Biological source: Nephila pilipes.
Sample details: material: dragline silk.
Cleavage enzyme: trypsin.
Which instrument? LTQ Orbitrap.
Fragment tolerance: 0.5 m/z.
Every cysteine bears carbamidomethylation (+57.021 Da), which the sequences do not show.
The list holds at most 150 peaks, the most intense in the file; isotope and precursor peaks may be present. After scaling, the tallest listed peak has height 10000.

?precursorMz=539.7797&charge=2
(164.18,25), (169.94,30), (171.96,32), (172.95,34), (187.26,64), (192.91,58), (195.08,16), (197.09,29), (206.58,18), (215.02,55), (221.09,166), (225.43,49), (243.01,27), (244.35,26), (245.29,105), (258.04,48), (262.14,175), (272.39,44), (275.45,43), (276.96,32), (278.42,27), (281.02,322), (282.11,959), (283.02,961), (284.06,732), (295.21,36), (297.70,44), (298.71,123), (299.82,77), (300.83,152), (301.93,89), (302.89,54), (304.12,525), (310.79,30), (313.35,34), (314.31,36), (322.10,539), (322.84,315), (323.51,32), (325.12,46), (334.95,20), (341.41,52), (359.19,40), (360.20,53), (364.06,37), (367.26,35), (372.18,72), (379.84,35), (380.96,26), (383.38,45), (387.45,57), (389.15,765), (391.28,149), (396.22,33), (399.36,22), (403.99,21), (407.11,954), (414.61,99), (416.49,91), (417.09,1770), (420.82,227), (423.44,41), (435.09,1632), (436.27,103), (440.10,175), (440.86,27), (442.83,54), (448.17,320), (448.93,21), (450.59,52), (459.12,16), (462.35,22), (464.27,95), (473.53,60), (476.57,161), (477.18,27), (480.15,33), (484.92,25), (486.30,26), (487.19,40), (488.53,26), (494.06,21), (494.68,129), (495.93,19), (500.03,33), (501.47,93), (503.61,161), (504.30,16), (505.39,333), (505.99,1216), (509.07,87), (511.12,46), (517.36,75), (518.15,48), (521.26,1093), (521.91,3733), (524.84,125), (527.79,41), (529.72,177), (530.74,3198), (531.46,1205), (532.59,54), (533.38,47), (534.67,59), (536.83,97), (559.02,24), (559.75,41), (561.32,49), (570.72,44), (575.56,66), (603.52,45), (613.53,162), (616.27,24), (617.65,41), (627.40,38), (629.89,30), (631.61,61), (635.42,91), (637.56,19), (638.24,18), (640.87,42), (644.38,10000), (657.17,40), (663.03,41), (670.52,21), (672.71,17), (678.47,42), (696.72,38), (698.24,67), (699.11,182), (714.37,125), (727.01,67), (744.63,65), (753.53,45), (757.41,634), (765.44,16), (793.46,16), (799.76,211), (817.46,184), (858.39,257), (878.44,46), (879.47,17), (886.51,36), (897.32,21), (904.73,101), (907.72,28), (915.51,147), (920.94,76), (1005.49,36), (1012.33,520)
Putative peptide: YGTIPVGESR, probability 0.99
Chemical formula: C47H75N13O16; Theoretical neutral mass: 1077.5455 Da; Backbone bonds with an ion: 4 of 9; Source protein: Single domain-containing protein (NPIL_338801, A0A8X6MU17); Protein positions: 38-47; Taxon: Nephila pilipes; Neutral mass: 1077.545 Da; Order taken from the database: Y1-G2, P5-V6, G7-R10
Assignments:
| m/z | ion |
|---|---|
| 304.12 | b3-H2O |
| 322.10 | b3 |
| 322.84 | y6++ |
| 407.11 | a4 |
| 417.09 | b4-H2O |
| 420.82 | y8-H2O++ |
| 435.09 | b4 |
| 436.27 | b4 isotope |
| 448.17 | y4 |
| 530.74 | p-H2O++ |
| 531.46 | p-NH3++ |
| 644.38 | y6 |
| 757.41 | y7 |
| 858.39 | y8 |